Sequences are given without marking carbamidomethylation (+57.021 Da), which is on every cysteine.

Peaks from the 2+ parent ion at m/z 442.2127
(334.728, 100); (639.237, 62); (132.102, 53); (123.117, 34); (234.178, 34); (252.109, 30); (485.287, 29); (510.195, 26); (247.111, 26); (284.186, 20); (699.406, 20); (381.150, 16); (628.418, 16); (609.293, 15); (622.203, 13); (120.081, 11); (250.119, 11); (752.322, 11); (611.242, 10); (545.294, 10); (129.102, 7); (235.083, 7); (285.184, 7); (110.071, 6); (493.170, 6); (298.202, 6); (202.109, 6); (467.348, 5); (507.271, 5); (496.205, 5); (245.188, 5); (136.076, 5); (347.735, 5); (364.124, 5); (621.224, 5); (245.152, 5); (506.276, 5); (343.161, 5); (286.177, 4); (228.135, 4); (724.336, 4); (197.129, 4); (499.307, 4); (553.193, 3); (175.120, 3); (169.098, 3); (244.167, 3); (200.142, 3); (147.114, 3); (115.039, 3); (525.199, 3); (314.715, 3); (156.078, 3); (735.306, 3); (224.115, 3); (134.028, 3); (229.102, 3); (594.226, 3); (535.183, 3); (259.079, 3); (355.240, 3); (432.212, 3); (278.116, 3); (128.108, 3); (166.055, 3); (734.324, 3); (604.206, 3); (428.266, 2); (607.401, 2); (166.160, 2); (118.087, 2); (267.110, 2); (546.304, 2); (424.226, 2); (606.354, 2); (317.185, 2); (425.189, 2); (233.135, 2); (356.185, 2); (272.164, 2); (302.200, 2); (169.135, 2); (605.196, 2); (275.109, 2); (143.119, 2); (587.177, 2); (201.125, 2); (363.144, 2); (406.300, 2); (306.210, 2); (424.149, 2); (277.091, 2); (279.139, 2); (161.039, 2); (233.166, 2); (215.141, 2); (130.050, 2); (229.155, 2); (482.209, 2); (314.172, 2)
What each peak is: b5 (639.237); y1 (132.102); b2 (252.109); b4 (510.195); b3 (381.150); b6 (752.322); a5 (611.242); b2-NH3 (235.083); imm(H) (110.071); b4-NH3 (493.170); y2 (245.188); b3-NH3 (364.124); b5-H2O (621.224); a2 (224.115); b3-H2O (363.144)
Putative peptide: NHEEELL
Match probability: 95%
Also possible: none close
Formula: C37H58N10O15
Intensity explained: 31%
Bond coverage: 5 of 6
Precursor neutral mass: 882.411 Da
Cleavage: one end was not made by the enzyme
Order not fixed by the main ion series: N1-H2

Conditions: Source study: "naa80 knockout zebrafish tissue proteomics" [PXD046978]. The sample was taken from Danio rerio. Sample details: material: gut; genotype: wild type. Proteolytic enzyme: trypsin. The peptide ions were fragmented by HCD; the mass spectrometer was Orbitrap Exploris 480.